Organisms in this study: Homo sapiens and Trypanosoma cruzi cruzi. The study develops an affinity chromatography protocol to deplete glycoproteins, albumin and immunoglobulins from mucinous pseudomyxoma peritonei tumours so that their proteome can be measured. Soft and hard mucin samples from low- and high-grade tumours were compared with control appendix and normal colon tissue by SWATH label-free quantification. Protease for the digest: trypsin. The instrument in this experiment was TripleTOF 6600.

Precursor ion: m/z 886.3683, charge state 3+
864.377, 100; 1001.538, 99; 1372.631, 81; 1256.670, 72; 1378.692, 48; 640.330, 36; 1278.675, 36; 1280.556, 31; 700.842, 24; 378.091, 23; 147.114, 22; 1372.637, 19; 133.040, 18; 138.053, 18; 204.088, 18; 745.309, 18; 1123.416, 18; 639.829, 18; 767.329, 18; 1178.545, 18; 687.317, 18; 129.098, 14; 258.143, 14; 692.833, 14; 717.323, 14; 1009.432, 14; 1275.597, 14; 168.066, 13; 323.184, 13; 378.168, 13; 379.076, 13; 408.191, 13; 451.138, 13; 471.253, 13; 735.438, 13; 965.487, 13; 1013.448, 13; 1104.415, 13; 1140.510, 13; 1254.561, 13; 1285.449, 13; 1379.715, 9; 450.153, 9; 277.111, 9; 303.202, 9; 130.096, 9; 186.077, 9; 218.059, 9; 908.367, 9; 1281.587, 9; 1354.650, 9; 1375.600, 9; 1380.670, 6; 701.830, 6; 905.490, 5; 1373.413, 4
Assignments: 133.040 = a1 | 147.114 = y1 | 218.059 = b2 | 258.143 = int ASV | 378.091 = b3 | 408.191 = y3 | 767.329 = y6 | 864.377 = y7 | 1009.432 = y18++ | 1140.510 = y20++ | 1178.545 = y11 | 1275.597 = y12 | 1285.449 = b10 | 1354.650 = y13-H2O | 1372.637 = y13
Best candidate: C[+57.0215]GC[+57.0215]YVEDTHYPPGASVPTEETC[+57.0215]K (90%)
Chemical formula: C111H165N29O41S3
Calculated mass: 2656.0880 Da
Bonds covered: 10 of 22
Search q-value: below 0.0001
Protein's organism: Homo sapiens
Observed mass: 2656.083 Da
Stretches of unproven order: C1-G2, Y4-V5, E6-Y10, G13-V16, T18-E20, T21-C22